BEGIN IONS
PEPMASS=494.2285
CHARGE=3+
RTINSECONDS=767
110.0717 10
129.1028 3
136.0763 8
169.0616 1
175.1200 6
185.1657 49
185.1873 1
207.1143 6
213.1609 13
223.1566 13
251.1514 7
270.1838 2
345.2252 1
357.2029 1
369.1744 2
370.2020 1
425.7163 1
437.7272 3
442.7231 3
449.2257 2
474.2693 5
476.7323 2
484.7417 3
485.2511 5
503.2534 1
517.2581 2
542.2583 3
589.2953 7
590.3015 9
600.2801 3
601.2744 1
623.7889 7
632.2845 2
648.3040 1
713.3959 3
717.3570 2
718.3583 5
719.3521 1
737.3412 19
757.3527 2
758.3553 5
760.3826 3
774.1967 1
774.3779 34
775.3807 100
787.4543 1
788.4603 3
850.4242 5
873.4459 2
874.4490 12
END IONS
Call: AYYDAHKDNMPR [probable]
Formula: C64H93N19O20S
Mass error: +4.8 ppm
Share of listed intensity explained: 14%
Bond coverage: 8 of 11
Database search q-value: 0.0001
Order not fixed by the main ion series: A1-Y2, N9-P11
Explained peaks:
- y1+, 175.1200
- y4+, 517.2581
- y5+, 632.2845
- y6+, 760.3826
- y7++, 449.2257
- y8++, 484.7417
- y9++, 542.2583
- y10++, 623.7889
- a2+, 207.1143
- H immonium, 110.0717
- Y immonium, 136.0763
Probably mixed in: HIHDFYR, charge 2, m/z 494.25; its peaks: b2+ 251.1514, y3+ 485.2511, y4+ 600.2801, y5+ 737.3412, y6+ 850.4242

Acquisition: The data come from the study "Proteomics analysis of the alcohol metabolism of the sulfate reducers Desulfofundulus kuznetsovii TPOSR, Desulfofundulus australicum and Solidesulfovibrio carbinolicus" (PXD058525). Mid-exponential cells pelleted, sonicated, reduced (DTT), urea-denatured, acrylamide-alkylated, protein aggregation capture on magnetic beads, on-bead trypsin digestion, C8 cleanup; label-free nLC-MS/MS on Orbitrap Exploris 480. Sample details: material: cells; genotype: wild type; treatment: electron donor: methanol; dose: 20 mM; medium: sulfate basal medium with cobalt and vitamin B12; time: mid-exponential phase. Protein digestion was performed with trypsin. The peptide ions were fragmented by HCD; the mass spectrometer was Orbitrap Exploris 480.